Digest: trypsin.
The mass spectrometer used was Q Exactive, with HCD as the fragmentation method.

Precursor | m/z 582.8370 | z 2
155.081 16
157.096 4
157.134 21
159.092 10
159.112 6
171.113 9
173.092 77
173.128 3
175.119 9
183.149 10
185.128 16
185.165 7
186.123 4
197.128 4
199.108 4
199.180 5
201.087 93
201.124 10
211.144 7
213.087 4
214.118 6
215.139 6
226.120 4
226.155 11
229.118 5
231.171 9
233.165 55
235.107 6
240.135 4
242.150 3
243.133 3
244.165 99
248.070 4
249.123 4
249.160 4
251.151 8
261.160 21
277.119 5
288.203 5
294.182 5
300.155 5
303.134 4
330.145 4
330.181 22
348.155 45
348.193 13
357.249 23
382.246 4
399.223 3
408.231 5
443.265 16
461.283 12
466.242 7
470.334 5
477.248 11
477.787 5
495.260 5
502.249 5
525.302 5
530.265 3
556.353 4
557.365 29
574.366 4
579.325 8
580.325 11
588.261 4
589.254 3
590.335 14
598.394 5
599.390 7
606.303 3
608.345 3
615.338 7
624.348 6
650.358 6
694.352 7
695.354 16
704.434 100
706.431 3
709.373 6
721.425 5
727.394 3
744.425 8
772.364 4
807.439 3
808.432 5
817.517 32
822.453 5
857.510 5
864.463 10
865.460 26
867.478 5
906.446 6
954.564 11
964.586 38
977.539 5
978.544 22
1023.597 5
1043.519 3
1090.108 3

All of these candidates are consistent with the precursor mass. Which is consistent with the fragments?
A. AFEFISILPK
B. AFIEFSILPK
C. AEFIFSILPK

C, namely AEFIFSILPK. Matching b and y ions: 8 for A, 7 for B and 10 for C.

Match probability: 0.99
Interpreted peaks: [(244.17, "y2+"), (357.25, "y3+"), (470.33, "y4+"), (557.37, "y5+"), (704.43, "y6+"), (817.52, "y7+"), (964.59, "y8+"), (201.09, "b2+"), (348.16, "b3+"), (808.43, "b7+"), (226.16, "y2-H2O+"), (330.15, "b3-H2O+"), (173.09, "a2+"), (173.13, "internal SI-CO"), (183.15, "internal LP-CO"), (201.12, "internal SI"), (211.14, "internal LP"), (233.17, "internal FI-CO"), (235.11, "internal FS"), (249.12, "internal EF-CO"), (261.16, "internal FI"), (277.12, "internal EF"), (330.18, "internal IFS-H2O"), (348.19, "internal IFS"), (408.23, "internal FIF"), (495.26, "internal FIFS")]